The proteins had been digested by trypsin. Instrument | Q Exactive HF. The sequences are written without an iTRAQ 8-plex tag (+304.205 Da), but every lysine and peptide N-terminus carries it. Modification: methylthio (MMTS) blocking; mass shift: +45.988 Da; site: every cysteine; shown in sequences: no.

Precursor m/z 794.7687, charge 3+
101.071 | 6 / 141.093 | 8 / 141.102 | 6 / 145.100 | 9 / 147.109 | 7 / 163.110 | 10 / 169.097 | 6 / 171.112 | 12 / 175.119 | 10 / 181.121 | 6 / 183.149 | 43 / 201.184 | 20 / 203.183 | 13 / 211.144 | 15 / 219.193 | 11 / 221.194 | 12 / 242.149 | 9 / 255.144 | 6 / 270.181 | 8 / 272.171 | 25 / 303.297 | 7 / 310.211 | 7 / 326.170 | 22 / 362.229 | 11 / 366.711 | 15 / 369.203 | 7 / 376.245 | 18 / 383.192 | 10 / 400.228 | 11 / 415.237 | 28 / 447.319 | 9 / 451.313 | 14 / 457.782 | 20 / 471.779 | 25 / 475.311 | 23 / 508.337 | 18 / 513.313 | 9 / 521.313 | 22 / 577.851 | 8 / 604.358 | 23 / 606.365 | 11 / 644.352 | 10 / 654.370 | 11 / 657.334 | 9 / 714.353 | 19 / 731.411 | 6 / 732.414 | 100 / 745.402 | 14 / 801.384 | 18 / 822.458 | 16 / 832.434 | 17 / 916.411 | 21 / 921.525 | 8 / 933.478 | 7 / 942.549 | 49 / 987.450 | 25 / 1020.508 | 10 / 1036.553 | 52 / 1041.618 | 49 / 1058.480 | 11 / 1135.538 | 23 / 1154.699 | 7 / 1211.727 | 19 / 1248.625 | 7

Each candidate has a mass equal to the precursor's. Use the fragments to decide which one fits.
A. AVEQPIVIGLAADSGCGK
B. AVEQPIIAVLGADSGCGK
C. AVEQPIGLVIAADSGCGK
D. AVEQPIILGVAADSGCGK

A fits best.

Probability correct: 99%
Marked peaks: 732.414 = b4+; 1041.618 = b7+; 942.549 = b6+; 183.149 = int PI-CO; 987.450 = y7+; 475.311 = b2+; 604.358 = b3+; 916.411 = y6+; 714.353 = y4+; 1211.727 = b9+; 801.384 = y5+; 376.245 = b1+; 508.337 = y2+; 211.144 = int PI; 451.313 = y1+; 171.112 = int IG; 1058.480 = y8+; 242.149 = int GLA; 657.334 = y3+; 447.319 = a2+; 270.181 = int VIG; 310.211 = int PIV; 1154.699 = b8+; 101.071 = imm(Q)